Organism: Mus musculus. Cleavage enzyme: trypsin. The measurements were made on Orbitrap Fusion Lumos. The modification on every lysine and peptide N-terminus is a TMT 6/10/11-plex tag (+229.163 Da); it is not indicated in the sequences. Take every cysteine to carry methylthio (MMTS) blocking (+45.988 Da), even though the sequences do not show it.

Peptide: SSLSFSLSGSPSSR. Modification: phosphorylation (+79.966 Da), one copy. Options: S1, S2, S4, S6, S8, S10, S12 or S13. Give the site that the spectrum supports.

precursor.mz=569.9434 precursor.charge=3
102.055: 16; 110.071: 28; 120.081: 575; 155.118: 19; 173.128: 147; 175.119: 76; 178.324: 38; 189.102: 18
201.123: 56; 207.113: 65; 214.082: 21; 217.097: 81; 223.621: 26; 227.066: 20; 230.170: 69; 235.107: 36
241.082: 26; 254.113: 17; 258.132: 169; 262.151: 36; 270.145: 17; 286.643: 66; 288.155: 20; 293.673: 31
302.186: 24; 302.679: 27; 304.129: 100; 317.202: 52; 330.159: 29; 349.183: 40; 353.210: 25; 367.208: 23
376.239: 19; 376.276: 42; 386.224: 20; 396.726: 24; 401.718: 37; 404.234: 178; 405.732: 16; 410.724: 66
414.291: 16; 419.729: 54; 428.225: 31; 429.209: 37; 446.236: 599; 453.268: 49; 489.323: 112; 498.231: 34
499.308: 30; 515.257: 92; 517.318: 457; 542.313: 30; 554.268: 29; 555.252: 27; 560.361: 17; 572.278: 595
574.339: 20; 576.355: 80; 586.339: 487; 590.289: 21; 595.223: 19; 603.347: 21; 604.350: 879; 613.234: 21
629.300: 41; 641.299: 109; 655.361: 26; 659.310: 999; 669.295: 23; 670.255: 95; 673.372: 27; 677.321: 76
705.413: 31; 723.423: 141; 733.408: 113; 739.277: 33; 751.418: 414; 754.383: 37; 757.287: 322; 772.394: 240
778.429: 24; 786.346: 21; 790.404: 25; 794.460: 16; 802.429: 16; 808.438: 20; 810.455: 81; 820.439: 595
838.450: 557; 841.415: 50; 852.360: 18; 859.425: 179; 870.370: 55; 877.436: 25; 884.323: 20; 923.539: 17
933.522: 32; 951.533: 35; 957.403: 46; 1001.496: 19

The position is S10, as in SSLSFSLSGS[+79.9663]PSSR. Putting the modification on S10 matches y5 at 613.234 and y6 at 670.255; putting it on S8 does not. Ion evidence (y4(2+) at 223.621, y3 at 349.183 and y4 at 446.236) fits S10, not S12. The ion evidence from y2 at 262.151, y3 at 349.183 and y4 at 446.236 matches a modified S10 and not a modification on S13.

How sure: very strong
Labelled peaks: 175.119 y1 +R; 262.151 y2 +S; 349.183 y3 +S; 446.236 y4 +P; 223.621 y4(2+); 613.234 y5 +S[+79.9663]; 670.255 y6 +G; 757.287 y7 +S; 870.370 y8 +L; 957.403 y9 +S; 317.202 b1 +S; 404.234 b2 +S; 517.318 b3 +L; 604.350 b4 +S; 751.418 b5 +F; 838.450 b6 +S; 951.533 b7 +L; 428.225 y4-H2O; 429.209 y4-NH3; 515.257 y5-H3PO4; 595.223 y5-H2O; 258.132 y5-H3PO4(2+); 572.278 y6-H3PO4; 286.643 y6-H3PO4(2+); 659.310 y7-H3PO4; 739.277 y7-H2O; 330.159 y7-H3PO4(2+); 772.394 y8-H3PO4; 852.360 y8-H2O; 859.425 y9-H3PO4; 386.224 b2-H2O; 499.308 b3-H2O; 586.339 b4-H2O; 733.408 b5-H2O; 820.439 b6-H2O; 933.522 b7-H2O; 376.239 a2; 489.323 a3; 576.355 a4; 723.423 a5; 810.455 a6; 923.539 a7; 173.128 internal SL-CO; 201.123 internal SL; 207.113 internal SF-CO; 217.097 internal SF-H2O; 235.107 internal SF; 270.145 internal SLS-H2O; 288.155 internal SLS; 120.081 imm F; 230.170 intact tag